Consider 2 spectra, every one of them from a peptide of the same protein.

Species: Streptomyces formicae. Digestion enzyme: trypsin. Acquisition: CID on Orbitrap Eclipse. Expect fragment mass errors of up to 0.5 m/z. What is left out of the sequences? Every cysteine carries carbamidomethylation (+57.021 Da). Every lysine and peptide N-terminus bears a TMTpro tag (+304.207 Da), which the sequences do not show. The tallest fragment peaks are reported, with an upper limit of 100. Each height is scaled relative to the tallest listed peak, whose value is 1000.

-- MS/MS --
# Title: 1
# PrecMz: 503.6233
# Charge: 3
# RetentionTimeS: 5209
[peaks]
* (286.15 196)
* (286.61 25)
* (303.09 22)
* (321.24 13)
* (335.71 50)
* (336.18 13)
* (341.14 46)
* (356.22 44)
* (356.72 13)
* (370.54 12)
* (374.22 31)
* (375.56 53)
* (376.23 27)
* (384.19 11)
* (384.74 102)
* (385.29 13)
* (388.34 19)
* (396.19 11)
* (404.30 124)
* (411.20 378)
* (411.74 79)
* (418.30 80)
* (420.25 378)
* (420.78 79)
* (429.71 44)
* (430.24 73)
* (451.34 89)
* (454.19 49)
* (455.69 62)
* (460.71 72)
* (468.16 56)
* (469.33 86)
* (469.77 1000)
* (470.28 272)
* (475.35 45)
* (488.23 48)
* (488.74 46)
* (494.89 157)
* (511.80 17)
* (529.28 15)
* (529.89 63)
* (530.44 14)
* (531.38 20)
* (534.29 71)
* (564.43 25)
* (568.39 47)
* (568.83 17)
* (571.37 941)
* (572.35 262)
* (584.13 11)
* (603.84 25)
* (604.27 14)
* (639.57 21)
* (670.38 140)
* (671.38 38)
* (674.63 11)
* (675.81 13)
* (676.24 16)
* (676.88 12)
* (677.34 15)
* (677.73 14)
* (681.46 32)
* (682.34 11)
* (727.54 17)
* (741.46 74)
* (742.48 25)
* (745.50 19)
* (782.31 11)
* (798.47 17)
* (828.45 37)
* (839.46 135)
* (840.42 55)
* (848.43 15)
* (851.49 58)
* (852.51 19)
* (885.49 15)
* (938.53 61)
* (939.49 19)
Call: TQFSAVPWLR
Conf.: 90%
Other contenders: TQFTGVPWLR - 5%
Peak annotations under the best match:
y4++: 286.15
y5++: 335.71
b4++: 384.74
b5-H2O++: 411.20
b5++: 420.25
b6++: 469.77
y8++: 488.23
b2+: 534.29
y4+: 571.37
y4+ isotope: 572.35
y5+: 670.38
y5+ isotope: 671.38
b3+: 681.46
b3+ isotope: 682.34
y6+: 741.46
y6+ isotope: 742.48
y7+: 828.45
b5+: 839.46
b5+ isotope: 840.42
b6+: 938.53
b6+ isotope: 939.49

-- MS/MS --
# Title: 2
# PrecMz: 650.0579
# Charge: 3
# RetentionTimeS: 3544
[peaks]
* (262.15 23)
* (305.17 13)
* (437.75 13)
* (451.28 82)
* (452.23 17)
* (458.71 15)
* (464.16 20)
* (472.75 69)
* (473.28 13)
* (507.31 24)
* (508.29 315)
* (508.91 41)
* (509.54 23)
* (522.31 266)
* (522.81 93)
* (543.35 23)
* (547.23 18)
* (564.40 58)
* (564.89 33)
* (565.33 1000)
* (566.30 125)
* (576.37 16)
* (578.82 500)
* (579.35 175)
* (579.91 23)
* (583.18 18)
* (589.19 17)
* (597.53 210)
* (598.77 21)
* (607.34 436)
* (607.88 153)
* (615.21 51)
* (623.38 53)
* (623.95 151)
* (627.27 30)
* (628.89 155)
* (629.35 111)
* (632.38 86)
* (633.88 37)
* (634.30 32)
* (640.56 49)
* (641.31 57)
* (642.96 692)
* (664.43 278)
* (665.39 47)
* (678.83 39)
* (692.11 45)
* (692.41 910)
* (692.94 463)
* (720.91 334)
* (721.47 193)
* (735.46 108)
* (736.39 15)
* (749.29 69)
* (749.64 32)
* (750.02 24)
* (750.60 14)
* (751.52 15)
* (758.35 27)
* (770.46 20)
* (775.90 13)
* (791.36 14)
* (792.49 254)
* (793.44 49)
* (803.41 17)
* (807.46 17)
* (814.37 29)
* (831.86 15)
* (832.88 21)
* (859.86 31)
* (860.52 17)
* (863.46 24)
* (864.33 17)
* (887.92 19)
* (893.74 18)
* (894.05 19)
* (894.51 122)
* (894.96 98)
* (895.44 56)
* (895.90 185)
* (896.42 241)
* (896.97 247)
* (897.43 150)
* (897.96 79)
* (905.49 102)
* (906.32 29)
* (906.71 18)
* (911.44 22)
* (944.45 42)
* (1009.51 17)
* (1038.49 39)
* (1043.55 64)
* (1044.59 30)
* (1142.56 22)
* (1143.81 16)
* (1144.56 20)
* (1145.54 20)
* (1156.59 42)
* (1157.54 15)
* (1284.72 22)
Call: RGSGPGGAVLGAVGGK
Conf.: 99%
Peak annotations:
y1+: 451.28
y1+ isotope: 452.23
b8++: 472.75
y2+: 508.29
b9++: 522.31
y3+: 565.33
y3+ isotope: 566.30
b10++: 578.82
b11++: 607.34
b12-H2O++: 633.88
b12++: 642.96
y4+: 664.43
y4+ isotope: 665.39
b13++: 692.41
b14++: 720.91
y5+: 735.46
y5+ isotope: 736.39
b15++: 749.64
y6+: 792.49
y6+ isotope: 793.44
y7+: 905.49
y7+ isotope: 906.32
b8+: 944.45
b9+: 1043.55
b9+ isotope: 1044.59
b10+: 1156.59
b10+ isotope: 1157.54
b12+: 1284.72

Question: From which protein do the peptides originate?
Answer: Putative hydrolase (KY5_4448, A0A291QD76).

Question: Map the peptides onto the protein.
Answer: RGSGPGGAVLGAVGGK (99-114), TQFSAVPWLR (189-198).

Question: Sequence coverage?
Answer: The peptides cover 26 of the 373 residues, i.e. 7%.